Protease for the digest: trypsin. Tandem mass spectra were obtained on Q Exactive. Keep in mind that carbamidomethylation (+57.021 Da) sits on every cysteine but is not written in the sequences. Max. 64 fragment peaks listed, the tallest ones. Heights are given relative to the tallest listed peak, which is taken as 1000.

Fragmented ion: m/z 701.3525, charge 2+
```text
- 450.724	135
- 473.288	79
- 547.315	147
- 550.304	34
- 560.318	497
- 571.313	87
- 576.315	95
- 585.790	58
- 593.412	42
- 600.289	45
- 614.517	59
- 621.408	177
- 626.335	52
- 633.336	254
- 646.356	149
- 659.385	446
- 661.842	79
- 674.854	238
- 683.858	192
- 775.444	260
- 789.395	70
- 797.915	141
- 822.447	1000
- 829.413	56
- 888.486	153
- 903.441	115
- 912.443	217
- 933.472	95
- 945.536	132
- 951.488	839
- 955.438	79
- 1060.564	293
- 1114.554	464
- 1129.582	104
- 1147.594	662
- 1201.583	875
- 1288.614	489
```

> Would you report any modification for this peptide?
No, none.

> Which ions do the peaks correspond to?
473.29 y4 | 560.32 y5 +S | 659.39 y6 +V | 822.45 y7 +Y | 951.49 y8 +E | 1114.55 y9 +Y | 1201.58 y10 +S | 1288.61 y11 +S | 933.47 y8-H2O

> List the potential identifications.
LSSYEYVSQGLR
P(correct): 0.99
Alternatives: none in contention

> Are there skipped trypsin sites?
No missed cleavages.

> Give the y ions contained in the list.
y4, y5, y6, y7, y8, y9, y10 and y11.